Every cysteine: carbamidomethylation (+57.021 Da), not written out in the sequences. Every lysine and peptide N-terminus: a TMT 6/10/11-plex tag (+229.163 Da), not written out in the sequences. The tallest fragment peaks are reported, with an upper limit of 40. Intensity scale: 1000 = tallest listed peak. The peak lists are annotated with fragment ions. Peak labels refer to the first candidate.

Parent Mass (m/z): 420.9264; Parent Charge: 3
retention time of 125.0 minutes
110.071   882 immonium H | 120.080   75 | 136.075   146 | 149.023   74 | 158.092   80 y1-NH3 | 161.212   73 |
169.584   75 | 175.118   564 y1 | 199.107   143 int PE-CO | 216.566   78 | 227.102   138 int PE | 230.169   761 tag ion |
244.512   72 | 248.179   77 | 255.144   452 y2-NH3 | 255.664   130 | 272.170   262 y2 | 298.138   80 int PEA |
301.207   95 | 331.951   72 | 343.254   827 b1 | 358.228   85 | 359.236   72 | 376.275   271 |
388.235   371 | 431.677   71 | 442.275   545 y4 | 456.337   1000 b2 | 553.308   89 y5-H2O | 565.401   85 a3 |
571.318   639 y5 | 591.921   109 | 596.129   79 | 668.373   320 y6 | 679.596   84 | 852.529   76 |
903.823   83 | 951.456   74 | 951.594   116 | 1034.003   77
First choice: LLHPEAVPR
Estimated probability: 0.99
Mods: only the fixed ones | Molecular formula: C55[13C]4H98N15[15N]O14 | Precursor error: +1.6 ppm | Intensity explained: 73% | Bonds covered: 7 of 8 | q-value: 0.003 | Organism: Chlamydomonas reinhardtii | Precursor neutral mass: 1259.757 Da | Order taken from the database: A6-V7

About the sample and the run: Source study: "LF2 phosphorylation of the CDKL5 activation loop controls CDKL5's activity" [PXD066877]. Origin (species): Chlamydomonas reinhardtii. The sample: method: TMT 6-plex, Q Exactive Plus. The digestion used trypsin. Ions fragmented via HCD.